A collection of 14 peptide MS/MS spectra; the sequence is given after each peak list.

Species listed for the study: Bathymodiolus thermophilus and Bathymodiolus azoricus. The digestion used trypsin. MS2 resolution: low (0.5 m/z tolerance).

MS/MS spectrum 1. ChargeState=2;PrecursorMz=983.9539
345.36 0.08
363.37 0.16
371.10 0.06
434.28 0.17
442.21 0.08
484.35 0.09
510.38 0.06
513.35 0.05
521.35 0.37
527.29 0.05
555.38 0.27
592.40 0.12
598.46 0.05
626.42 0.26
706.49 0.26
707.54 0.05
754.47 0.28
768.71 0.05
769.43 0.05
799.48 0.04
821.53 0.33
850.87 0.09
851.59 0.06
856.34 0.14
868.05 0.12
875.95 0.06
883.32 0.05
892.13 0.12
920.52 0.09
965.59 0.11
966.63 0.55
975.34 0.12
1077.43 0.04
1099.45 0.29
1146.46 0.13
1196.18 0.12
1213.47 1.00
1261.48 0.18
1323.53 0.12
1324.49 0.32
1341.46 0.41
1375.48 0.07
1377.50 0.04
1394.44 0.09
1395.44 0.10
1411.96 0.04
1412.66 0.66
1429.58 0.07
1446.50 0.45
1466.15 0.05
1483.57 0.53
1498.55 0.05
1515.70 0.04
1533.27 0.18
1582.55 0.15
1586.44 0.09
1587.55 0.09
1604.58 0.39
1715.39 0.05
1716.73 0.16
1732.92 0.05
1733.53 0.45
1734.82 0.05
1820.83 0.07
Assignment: IAAEVAAQNDYDNASAESK
Reliability: secure
Peak assignments: 363.37 [y3], 434.28 [y4], 484.35 [b5], 521.35 [y5], 527.29 [a6], 555.38 [b6], 592.40 [y6], 626.42 [b7], 706.49 [y7], 707.54 [y7 13C], 754.47 [b8], 821.53 [y8], 851.59 [b9-NH3], 856.34 [y16++], 892.13 [y17++], 965.59 [b10-H2O], 1099.45 [y10], 1146.46 [b11], 1213.47 [y11], 1261.48 [b12], 1323.53 [y12-H2O], 1324.49 [y12-NH3], 1341.46 [y12], 1375.48 [b13], 1394.44 [y13-H2O], 1395.44 [y13-NH3], 1412.66 [y13], 1429.58 [b14-NH3], 1446.50 [b14], 1483.57 [y14], 1515.70 [b15-H2O], 1582.55 [y15], 1604.58 [b16], 1716.73 [b17-NH3], 1733.53 [b17], 1820.83 [b18]

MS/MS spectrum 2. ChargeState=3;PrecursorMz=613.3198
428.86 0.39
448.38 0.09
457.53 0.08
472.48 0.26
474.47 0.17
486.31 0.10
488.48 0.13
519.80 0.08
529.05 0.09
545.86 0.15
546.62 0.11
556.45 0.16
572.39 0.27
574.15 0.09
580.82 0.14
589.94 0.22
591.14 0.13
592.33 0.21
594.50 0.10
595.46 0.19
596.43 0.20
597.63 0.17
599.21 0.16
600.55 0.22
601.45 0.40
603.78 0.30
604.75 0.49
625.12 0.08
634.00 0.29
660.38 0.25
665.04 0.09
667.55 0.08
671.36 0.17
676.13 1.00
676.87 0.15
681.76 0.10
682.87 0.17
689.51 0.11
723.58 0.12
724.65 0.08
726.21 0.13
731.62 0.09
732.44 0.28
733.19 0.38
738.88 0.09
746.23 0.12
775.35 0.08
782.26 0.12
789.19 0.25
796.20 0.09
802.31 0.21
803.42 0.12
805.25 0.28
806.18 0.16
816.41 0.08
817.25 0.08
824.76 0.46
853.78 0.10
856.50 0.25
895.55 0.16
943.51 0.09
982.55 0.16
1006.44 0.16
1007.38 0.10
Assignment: ISQNEPILSPVWSPDR
Reliability: probable
Peak assignments: 428.86 [y7++], 448.38 [b8++], 472.48 [y8++], 474.47 [y4], 529.05 [y9++], 572.39 [b5], 589.94 [b11++], 634.00 [y11++], 660.38 [y5], 856.50 [y7], 895.55 [b8], 943.51 [y8], 982.55 [b9]

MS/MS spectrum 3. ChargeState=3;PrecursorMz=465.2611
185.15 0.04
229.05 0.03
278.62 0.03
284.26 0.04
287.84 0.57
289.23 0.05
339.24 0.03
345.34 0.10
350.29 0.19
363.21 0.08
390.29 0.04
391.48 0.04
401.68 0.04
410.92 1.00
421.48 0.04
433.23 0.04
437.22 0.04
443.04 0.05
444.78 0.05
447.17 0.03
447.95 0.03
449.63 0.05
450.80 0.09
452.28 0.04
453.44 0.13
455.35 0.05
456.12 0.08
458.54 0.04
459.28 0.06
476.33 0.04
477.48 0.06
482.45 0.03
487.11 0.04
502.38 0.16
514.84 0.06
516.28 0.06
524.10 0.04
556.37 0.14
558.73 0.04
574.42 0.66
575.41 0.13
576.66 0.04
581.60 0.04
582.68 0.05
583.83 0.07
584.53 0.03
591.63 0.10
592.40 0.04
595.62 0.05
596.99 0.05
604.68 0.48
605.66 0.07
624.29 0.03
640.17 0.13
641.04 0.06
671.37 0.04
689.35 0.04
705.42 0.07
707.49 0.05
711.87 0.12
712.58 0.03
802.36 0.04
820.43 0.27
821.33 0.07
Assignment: IIHIDIDPSSVGK
Reliability: secure
Peak assignments: 287.84 [y6++], 345.34 [y7++], 390.29 [y4], 410.92 [b7++], 556.37 [y6-H2O], 574.42 [y6], 575.41 [y6 13C], 689.35 [y7], 705.42 [b6], 820.43 [b7], 821.33 [b7 13C]

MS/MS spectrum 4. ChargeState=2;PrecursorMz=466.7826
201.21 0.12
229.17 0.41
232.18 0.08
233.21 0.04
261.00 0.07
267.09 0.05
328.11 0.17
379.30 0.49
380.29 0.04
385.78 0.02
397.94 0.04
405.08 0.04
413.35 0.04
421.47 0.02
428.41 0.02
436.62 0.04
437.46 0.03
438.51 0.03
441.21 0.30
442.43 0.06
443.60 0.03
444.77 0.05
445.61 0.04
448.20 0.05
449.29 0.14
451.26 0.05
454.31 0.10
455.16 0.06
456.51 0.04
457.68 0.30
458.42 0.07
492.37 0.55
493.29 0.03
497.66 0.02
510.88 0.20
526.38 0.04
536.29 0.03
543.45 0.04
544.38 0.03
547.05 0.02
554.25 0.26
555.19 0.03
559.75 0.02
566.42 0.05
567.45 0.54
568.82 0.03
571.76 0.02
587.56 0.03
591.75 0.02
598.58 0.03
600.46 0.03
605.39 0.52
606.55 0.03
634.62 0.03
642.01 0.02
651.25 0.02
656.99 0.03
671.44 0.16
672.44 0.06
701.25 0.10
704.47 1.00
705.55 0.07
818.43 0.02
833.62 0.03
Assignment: VEVLIFGR
Reliability: secure
Peak assignments: 201.21 [a2], 229.17 [b2], 232.18 [y2], 328.11 [b3], 379.30 [y3], 380.29 [y3 13C], 441.21 [b4], 457.68 [prec-H2O++], 492.37 [y4], 493.29 [y4 13C], 536.29 [b5-H2O], 554.25 [b5], 555.19 [b5 13C], 605.39 [y5], 606.55 [y5 13C], 701.25 [b6], 704.47 [y6], 705.55 [y6 13C], 833.62 [y7]

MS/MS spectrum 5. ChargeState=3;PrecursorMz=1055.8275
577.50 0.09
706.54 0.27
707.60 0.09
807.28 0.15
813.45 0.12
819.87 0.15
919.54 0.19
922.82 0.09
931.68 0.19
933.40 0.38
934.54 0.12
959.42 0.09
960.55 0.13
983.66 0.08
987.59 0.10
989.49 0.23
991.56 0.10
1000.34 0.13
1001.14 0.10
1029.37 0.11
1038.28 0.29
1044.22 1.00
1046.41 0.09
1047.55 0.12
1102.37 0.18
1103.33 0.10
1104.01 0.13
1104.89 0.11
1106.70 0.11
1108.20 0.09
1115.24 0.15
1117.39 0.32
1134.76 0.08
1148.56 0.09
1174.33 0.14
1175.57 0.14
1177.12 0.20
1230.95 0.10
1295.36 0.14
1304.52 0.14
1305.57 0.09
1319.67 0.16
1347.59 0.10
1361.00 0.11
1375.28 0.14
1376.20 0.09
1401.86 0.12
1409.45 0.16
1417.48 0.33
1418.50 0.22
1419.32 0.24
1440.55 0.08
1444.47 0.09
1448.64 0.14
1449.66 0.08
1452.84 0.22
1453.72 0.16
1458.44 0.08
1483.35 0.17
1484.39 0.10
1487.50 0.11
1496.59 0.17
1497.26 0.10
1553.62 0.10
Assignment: RNQEWVFSSDQAGDQIEEINNQMLASR
Reliability: secure
Peak assignments: 813.45 [b6], 931.68 [b16++], 933.40 [y8], 934.54 [y8 13C], 959.42 [y17++], 960.55 [b7], 1046.41 [y9], 1047.55 [b8], 1117.39 [b19++], 1174.33 [b20++], 1175.57 [y10], 1177.12 [y21++], 1230.95 [b21++], 1295.36 [b22++], 1304.52 [y11], 1305.57 [y11 13C], 1319.67 [y23++], 1417.48 [b24++], 1448.64 [b12], 1449.66 [b12 13C], 1452.84 [b25++]

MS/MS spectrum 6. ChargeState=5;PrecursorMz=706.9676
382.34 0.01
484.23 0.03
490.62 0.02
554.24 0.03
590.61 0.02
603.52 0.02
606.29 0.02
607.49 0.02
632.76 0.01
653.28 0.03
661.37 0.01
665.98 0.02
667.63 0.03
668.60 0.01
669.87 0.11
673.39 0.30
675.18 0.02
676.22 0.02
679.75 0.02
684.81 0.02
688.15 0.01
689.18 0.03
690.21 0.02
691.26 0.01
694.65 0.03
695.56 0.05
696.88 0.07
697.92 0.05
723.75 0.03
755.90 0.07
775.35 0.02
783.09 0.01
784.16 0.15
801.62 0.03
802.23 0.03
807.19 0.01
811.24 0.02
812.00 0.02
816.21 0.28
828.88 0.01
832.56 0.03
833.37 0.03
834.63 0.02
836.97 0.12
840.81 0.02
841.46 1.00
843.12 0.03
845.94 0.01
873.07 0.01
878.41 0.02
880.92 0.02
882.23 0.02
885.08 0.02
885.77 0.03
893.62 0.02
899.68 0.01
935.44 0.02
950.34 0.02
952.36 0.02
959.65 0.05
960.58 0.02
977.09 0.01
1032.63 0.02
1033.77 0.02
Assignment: GITGALELHLDKTNDAIADDEKNNTTLIHVNGK
Reliability: probable
Peak assignments: 667.63 [y6], 668.60 [y6 13C], 669.87 [y12++], 836.97 [y23-H2O+++], 882.23 [b17++]

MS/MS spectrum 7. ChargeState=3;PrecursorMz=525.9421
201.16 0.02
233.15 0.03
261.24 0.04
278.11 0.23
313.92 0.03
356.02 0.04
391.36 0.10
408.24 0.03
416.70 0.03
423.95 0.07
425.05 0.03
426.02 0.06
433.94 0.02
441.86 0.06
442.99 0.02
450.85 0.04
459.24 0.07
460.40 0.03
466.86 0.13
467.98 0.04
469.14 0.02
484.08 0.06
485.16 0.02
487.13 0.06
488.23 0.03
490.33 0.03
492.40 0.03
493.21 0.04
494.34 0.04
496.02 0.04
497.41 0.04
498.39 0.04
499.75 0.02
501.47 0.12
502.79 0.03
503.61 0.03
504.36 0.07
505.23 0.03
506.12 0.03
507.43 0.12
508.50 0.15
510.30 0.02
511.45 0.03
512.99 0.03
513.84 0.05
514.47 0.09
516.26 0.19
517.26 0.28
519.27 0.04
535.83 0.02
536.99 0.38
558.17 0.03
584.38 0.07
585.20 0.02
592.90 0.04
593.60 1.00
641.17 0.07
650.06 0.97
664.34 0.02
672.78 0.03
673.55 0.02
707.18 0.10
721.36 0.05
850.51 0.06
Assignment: YNIIATHTQATNTK
Reliability: secure
Peak assignments: 278.11 [b2], 391.36 [b3], 501.47 [y9++], 504.36 [b4], 516.26 [y5-H2O], 517.26 [y5-NH3], 536.99 [y10++], 593.60 [y11++], 650.06 [y12++], 707.18 [y13++]

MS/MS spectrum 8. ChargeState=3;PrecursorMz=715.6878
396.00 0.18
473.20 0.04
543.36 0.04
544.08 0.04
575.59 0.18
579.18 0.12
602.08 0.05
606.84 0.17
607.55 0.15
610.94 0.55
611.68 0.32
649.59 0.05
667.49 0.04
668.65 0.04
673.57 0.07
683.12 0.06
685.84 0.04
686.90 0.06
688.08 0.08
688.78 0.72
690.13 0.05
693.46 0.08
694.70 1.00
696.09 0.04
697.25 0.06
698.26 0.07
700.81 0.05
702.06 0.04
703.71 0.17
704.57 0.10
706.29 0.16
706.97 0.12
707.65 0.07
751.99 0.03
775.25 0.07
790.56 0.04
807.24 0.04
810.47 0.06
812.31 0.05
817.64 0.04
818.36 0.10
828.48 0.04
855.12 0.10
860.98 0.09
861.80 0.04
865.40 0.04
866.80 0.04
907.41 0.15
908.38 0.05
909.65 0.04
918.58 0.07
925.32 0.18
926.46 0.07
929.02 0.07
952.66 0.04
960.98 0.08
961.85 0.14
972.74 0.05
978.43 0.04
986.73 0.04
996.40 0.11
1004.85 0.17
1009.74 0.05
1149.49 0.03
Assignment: HSMELLVDAPM(ox)DM(ox)GLGIKR
Reliability: secure
Peak assignments: 396.00 [y7++], 575.59 [y10++], 610.94 [y11++], 611.68 [b11-H2O++], 693.46 [b6-H2O], 751.99 [b13++], 790.56 [y7], 810.47 [b7], 865.40 [b16++], 907.41 [b8-H2O], 908.38 [b8-H2O 13C], 925.32 [b8], 926.46 [b8 13C], 960.98 [y17++], 996.40 [b9], 1004.85 [y18++], 1149.49 [y10]

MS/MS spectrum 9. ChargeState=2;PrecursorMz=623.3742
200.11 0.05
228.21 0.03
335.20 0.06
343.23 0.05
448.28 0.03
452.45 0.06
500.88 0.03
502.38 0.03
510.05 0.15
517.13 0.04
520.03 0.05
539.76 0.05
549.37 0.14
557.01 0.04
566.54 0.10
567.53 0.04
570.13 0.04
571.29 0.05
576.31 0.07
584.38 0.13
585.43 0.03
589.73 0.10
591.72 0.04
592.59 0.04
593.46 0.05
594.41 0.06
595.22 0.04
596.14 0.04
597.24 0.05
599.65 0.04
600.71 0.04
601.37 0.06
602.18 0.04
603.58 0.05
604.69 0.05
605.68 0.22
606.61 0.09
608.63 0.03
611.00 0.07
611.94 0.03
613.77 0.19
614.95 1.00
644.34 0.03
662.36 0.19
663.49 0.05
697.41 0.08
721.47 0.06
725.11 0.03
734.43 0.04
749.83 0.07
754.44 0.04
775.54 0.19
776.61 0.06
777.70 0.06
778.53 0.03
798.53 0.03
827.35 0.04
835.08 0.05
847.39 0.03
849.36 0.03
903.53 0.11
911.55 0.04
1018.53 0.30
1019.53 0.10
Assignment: NIDKIITLSTK
Reliability: secure
Peak assignments: 200.11 [a2], 228.21 [b2], 335.20 [y3], 343.23 [b3], 448.28 [y4], 510.05 [y9++], 549.37 [y5], 566.54 [y10++], 584.38 [b5], 585.43 [b5 13C], 644.34 [y6-H2O], 662.36 [y6], 663.49 [y6 13C], 697.41 [b6], 775.54 [y7], 776.61 [y7 13C], 798.53 [b7], 903.53 [y8], 911.55 [b8], 1018.53 [y9], 1019.53 [y9 13C]

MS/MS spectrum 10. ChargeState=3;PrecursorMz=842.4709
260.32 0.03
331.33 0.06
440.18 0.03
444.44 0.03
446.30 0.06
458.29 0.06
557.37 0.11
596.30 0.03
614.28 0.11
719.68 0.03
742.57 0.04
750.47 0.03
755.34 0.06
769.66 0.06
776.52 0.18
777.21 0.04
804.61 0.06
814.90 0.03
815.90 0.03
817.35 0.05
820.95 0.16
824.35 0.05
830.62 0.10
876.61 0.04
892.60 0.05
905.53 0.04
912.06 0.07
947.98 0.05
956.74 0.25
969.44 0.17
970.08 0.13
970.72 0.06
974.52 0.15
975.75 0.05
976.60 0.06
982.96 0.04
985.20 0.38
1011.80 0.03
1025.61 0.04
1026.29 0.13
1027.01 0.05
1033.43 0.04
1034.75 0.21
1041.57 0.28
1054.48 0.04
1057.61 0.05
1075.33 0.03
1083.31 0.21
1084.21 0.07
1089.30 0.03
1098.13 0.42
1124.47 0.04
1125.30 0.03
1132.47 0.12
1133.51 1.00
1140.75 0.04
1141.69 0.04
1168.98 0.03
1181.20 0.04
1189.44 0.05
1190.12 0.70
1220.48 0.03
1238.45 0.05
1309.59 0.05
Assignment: AATDVVGPPNIAAFNIMTNALLALK
Reliability: probable
Peak assignments: 260.32 [y2], 331.33 [y3], 440.18 [b5-H2O], 444.44 [y4], 458.29 [b5], 557.37 [y5 or b6], 596.30 [b7-H2O], 614.28 [b7], 742.57 [y7], 776.52 [b16++], 892.60 [b18++], 905.53 [b10-NH3], 956.74 [y18++], 974.52 [y9], 985.20 [y19++ or b20++], 1034.75 [y20++], 1041.57 [b21++], 1098.13 [b22++], 1133.51 [b23++], 1141.69 [y22++], 1190.12 [b24++]

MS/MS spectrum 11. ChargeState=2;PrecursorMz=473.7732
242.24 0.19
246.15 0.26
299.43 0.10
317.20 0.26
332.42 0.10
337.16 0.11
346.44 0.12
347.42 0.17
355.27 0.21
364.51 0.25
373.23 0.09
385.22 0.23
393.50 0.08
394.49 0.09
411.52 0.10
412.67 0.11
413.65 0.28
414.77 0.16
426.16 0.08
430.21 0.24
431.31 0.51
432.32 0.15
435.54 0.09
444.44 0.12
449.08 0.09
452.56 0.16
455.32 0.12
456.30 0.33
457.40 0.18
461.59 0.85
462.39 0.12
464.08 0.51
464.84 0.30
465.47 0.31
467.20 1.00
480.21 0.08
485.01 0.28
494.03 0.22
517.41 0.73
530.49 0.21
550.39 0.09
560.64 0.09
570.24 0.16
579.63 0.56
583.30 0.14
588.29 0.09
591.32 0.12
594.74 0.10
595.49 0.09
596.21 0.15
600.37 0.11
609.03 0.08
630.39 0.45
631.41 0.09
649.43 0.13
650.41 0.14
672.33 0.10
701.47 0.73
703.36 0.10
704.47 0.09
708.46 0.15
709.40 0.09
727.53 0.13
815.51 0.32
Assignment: MNALGITVK
Reliability: secure
Peak assignments: 246.15 [b2 or y2], 317.20 [b3], 430.21 [b4], 517.41 [y5], 583.30 [b6-NH3], 600.37 [b6], 630.39 [y6], 631.41 [y6 13C], 701.47 [y7], 815.51 [y8]

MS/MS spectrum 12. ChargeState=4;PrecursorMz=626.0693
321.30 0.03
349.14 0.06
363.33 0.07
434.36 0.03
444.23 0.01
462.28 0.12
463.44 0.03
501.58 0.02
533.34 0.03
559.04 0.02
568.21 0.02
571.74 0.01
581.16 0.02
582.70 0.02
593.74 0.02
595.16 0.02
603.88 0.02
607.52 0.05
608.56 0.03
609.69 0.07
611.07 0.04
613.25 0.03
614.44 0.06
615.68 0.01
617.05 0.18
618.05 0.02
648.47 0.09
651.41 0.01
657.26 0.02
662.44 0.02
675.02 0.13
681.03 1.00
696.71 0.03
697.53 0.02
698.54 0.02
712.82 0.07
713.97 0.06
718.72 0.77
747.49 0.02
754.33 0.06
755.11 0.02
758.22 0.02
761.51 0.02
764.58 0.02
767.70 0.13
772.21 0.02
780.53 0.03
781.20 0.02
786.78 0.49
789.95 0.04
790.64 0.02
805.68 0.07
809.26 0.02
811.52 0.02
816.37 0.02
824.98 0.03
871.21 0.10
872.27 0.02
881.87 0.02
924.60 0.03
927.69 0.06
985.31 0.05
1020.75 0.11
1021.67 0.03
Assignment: SGGFIPGIRPGQHSADYIDAVTSR
Reliability: secure
Peak assignments: 349.14 [b4], 363.33 [y3], 462.28 [y4 or b5], 533.34 [y5], 648.47 [y6], 681.03 [y19+++ or b20+++], 718.72 [y20+++], 767.70 [y21+++], 786.78 [y22+++], 871.21 [b17++], 924.60 [y8], 927.69 [b18++], 1020.75 [y19++ or b20++]

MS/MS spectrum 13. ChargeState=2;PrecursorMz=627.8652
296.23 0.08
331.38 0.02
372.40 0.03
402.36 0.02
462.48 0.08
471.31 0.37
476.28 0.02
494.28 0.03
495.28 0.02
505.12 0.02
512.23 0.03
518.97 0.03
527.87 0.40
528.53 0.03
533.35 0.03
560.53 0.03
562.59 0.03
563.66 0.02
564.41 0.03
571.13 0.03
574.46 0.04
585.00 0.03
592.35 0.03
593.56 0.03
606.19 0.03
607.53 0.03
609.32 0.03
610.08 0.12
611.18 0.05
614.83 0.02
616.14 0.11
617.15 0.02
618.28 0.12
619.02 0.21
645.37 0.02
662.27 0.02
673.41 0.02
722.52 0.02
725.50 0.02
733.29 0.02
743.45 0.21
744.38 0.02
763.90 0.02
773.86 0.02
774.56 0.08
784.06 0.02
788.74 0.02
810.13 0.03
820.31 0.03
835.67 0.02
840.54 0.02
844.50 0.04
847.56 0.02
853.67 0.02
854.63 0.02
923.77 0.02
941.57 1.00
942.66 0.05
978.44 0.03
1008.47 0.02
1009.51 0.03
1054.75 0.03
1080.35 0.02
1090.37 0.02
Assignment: ISLPTPIMAGVR
Reliability: secure
Peak assignments: 296.23 [b3-H2O], 372.40 [y7++], 402.36 [y4], 471.31 [y9++], 494.28 [b5-H2O], 512.23 [b5], 527.87 [y10++], 533.35 [y5], 609.32 [b6], 619.02 [prec-H2O++], 722.52 [b7], 743.45 [y7], 744.38 [y7 13C], 844.50 [y8], 941.57 [y9], 942.66 [y9 13C], 1054.75 [y10]

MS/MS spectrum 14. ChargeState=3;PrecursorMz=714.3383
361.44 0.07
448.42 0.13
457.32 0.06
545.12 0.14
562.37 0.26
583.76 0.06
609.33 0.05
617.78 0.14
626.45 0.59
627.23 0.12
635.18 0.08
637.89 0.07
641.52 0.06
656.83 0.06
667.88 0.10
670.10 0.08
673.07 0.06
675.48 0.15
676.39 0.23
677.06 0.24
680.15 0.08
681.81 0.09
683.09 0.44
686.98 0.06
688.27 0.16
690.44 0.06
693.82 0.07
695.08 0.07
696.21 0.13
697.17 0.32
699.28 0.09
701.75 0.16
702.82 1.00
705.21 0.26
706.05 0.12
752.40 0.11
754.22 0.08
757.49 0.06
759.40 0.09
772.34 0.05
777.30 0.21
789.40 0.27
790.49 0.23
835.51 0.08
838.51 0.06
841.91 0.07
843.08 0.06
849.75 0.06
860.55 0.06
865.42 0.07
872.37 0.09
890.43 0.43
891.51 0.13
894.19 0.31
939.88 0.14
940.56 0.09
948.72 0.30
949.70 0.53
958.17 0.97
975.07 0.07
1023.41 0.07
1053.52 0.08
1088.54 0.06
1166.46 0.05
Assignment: TGSPEYAAIYNNANLNSWR
Reliability: secure
Peak assignments: 448.42 [y3], 545.12 [y9++], 562.37 [y4], 626.45 [y10++], 635.18 [b6], 641.52 [b12++], 667.88 [b13-H2O++], 675.48 [y5], 677.06 [b13++], 683.09 [y11++], 688.27 [b7-H2O], 759.40 [b8-H2O], 777.30 [b8], 789.40 [y6], 835.51 [y14++], 838.51 [b16-H2O++], 860.55 [y7], 872.37 [b9-H2O], 890.43 [b9], 891.51 [b9 13C], 948.72 [y16++], 975.07 [b18-H2O++], 1053.52 [b10], 1088.54 [y9]